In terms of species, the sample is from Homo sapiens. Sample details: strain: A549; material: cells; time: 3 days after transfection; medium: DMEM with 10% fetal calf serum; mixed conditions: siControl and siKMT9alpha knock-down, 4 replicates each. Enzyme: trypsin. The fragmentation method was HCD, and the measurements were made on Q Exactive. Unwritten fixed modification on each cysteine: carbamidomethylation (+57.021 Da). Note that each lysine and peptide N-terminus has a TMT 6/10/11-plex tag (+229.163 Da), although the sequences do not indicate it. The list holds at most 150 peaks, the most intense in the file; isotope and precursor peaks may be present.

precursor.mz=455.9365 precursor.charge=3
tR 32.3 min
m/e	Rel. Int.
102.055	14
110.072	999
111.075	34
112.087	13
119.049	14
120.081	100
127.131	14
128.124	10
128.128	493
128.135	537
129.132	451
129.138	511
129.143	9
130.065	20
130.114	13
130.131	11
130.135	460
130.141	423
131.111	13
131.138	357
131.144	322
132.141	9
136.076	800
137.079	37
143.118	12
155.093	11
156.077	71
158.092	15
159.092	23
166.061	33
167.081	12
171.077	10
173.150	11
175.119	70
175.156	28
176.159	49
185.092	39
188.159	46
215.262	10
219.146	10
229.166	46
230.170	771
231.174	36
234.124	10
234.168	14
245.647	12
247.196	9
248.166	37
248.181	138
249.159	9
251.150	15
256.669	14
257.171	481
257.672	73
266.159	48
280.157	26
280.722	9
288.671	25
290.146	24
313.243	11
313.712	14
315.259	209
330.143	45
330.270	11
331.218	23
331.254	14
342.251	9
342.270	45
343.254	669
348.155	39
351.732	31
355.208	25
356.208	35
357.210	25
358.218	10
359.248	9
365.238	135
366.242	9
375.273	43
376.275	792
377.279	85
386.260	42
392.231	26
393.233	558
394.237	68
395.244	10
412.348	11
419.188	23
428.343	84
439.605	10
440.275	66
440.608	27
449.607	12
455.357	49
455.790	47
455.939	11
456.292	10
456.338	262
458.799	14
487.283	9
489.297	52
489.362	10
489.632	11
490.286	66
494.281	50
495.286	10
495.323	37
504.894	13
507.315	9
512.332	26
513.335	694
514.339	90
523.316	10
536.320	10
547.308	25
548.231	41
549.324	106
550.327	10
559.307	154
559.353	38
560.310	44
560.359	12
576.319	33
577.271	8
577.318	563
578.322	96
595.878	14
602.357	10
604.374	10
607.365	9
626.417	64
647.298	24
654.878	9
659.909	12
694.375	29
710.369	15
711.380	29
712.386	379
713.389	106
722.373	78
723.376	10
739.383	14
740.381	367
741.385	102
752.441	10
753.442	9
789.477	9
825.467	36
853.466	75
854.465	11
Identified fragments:
y1: 376.28
y2: 513.34
y2++: 257.17
y3: 626.42
y3++: 313.71
y4: 789.48
y6++: 487.28
b1: 393.23
b2: 490.29
b3: 577.32
b4: 740.38
b5: 853.47
y1-NH3: 359.25
y2-H2O: 495.32
b3-H2O: 559.31
b4-H2O: 722.37
a1: 365.24
a3: 549.32
a4: 712.39
a5: 825.47
p+++: 455.94
internal PS-H2O: 167.08
internal PS: 185.09
internal IH: 251.15
internal PSY-H2O: 330.14
internal PSY: 348.16
immonium H: 110.07
immonium Y: 136.08
tag ion: 230.17
tag reporter: 127.13
tag reporter: 128.12
tag reporter: 128.13
tag reporter: 128.14
tag reporter: 129.13
tag reporter: 129.14
tag reporter: 129.14
tag reporter: 130.13
tag reporter: 130.14
tag reporter: 130.14
tag reporter: 131.14
tag reporter: 131.14
immonium H iso1: 111.08
tag reporter iso1: 132.14
immonium Y iso1: 137.08
tag ion iso1: 231.17
y2++ iso1: 257.67
a1 iso1: 366.24
y1 iso1: 377.28
b1 iso1: 394.24
b1 iso2: 395.24
y2 iso1: 514.34
a3 iso1: 550.33
b3-H2O iso1: 560.31
b3 iso1: 578.32
a4 iso1: 713.39
b4-H2O iso1: 723.38
b4 iso1: 741.39
b5 iso1: 854.47
Hits:
* YPSYIHK (near certain, 99%)
Modified residues: only the fixed ones
Explained intensity: 78%
Cleavages seen: 6 of 6
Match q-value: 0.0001
Taxon: Homo sapiens
Observed mass: 1364.788 Da